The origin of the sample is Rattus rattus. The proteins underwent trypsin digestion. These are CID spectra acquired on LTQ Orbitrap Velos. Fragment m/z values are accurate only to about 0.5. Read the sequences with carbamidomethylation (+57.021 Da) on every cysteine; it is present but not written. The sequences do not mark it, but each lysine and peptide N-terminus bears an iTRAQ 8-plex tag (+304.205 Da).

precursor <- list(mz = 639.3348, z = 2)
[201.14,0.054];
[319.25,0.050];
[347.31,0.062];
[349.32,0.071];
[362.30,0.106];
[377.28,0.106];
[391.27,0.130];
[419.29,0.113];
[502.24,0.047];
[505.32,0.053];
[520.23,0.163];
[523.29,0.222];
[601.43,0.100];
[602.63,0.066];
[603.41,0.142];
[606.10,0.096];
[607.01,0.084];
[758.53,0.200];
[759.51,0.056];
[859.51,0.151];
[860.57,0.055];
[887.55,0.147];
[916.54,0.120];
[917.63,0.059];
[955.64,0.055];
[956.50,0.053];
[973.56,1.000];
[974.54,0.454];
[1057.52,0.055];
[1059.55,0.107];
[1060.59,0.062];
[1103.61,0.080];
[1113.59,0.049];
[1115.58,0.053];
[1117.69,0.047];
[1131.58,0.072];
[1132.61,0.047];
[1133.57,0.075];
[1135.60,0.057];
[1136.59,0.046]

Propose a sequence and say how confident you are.
GGPLEESER
Reliability: very strong, 99%

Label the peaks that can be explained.
- 362.30: b(1)
- 391.27: y(3)
- 419.29: b(2)
- 502.24: y(4)-H2O
- 520.23: y(4)
- 601.43: a(4)
- 758.53: b(5)
- 759.51: b(5) M+1
- 859.51: y(7)
- 860.57: y(7) M+1
- 887.55: b(6)
- 916.54: y(8)
- 917.63: y(8) M+1
- 1103.61: b(8)

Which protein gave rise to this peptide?
Coiled-coil domain containing 9 (Ccdc9, M0RA86, Rattus norvegicus), residues 188 to 196.

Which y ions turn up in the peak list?
y3, y4, y7 and y8.

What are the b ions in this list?
b1, b2, b5, b6 and b8.